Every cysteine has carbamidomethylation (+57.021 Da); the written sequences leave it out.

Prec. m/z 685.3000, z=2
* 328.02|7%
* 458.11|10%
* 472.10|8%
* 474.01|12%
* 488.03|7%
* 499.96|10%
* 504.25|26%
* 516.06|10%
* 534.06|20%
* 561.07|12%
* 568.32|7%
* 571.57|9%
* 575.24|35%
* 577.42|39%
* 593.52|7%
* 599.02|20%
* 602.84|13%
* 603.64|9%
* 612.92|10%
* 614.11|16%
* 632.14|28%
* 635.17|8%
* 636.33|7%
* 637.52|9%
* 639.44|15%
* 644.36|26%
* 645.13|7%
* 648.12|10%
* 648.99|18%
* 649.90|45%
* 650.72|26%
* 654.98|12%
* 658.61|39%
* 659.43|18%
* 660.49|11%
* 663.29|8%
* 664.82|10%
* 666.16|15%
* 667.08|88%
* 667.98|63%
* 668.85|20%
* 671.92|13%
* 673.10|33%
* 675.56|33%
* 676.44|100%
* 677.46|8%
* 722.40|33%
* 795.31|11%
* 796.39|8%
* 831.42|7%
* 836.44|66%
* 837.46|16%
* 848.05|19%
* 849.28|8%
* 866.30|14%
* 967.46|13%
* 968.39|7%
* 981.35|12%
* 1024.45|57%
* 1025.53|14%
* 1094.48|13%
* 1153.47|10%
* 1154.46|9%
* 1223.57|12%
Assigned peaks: 504.25 = y4, 575.24 = y5 +A, 722.40 = y6 +F, 836.44 = y7 +N, 967.46 = y8 +M, 1024.45 = y9 +G, 1153.47 = y10 +E, 577.42 = y10(2+), 534.06 = b5, 648.12 = b6 +N, 795.31 = b7 +F, 866.30 = b8 +A, 981.35 = b9 +D, 1094.48 = b10 +I, 1223.57 = b11 +E, 568.32 = y10-H2O(2+), 328.02 = b3-H2O, 516.06 = b5-H2O, 676.44 = precursor-H2O(2+), 837.46 = y7 isotope, 968.39 = y8 isotope, 1025.53 = y9 isotope, 1154.46 = y10 isotope
Call: DTEGMNFADIEK
How sure: 99%
Molecular formula: C57H88N14O23S; Intensity explained: 42%; Bond coverage: 10 of 11; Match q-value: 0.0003; Order taken from the database: D1-T2

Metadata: The proteins underwent trypsin digestion. Dissociation method: CID. Fragment m/z values are accurate only to about 0.5.